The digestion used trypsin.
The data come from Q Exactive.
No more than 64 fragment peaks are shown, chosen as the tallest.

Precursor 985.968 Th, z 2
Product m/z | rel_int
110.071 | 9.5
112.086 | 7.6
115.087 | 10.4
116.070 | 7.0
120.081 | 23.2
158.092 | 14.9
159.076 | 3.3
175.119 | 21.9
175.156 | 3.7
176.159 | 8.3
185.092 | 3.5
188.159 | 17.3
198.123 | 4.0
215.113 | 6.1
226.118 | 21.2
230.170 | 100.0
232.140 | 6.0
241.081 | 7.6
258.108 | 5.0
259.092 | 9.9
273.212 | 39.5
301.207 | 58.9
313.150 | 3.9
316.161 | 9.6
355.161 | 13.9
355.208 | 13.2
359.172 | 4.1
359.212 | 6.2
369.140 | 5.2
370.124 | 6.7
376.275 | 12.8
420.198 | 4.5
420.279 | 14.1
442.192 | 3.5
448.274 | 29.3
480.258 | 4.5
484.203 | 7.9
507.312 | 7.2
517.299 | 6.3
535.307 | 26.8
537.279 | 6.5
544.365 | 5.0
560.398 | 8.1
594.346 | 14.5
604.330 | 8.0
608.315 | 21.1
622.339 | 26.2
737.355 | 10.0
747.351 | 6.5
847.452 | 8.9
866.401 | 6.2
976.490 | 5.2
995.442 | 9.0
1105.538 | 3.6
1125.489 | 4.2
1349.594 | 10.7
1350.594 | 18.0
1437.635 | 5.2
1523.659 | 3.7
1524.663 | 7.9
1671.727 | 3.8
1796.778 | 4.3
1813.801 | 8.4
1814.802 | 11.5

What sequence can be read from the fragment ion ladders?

Taking the precursor at m/z 985.968 with its charge of 2+, we get a neutral mass of 1969.921 Da.

y series, C-terminal residue first, counted from water plus a proton (19.018):
y1 175.119: +156.101 = R
y2 232.140: +57.021 = G
y4 480.258: +248.118 = tentatively F + T, order unknown
y5 537.279: +57.021 = G
y6 608.315: +71.036 = A
y7 737.355: +129.040 = E
y8 866.401: +129.046 = E
y9 995.442: +129.041 = E
y 1349.594: +354.152 = unidentified residues
y 1523.659: +174.065 = a gap consistent with S + S
MH+ minus the last y ion: 447.27 = tentatively A + F, after taking off the terminal +229.16, order unknown

Beginning at a proton (1.007), read the b ions from the N-terminus:
b1 301.207: +300.200 = A with the terminal +229.16
b2 448.274: +147.067 = F
b3 535.307: +87.033 = S
b4 622.339: +87.032 = S
b6 847.452: +225.113 = tentatively P + Q, order unknown
b7 976.490: +129.038 = E
b8 1105.538: +129.048 = E

So far the sequence reads [TMT6plex]-AFSS{225.113}EEEEAG{248.118}GR, with masses in place of the unread parts.

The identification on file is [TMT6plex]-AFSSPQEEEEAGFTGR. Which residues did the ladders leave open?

225.113 = PQ (calculated 225.111)
248.118 = FT (calculated 248.116)
Calculated mass 1969.922 Da; observed 1969.921 Da.

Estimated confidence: almost certain, 99%
Identified fragments: 112.086 = immonium R-17; 120.081 = immonium F; 158.092 = y1-17; 159.076 = internal-TG; 175.119 = y1; 185.092 = internal-SP; 198.123 = internal-PQ-28; 215.113 = y2-17; 226.118 = internal-PQ; 230.170 = whole tag; 232.140 = y2; 241.081 = internal-EE-18; 258.108 = internal-QE; 259.092 = internal-EE; 273.212 = a1; 301.207 = b1; 313.150 = internal-SPQ; 316.161 = y3-17; 355.161 = internal-PQE; 420.279 = a2; 442.192 = internal-SPQE; 448.274 = b2; 480.258 = y4; 484.203 = internal-PQEE; 507.312 = a3; 517.299 = b3-18; 535.307 = b3; 537.279 = y5; 594.346 = a4; 604.330 = b4-18; 608.315 = y6; 622.339 = b4; 737.355 = y7; 847.452 = b6; 866.401 = y8; 976.490 = b7; 995.442 = y9; 1105.538 = b8; 1349.594 = y12; 1523.659 = y14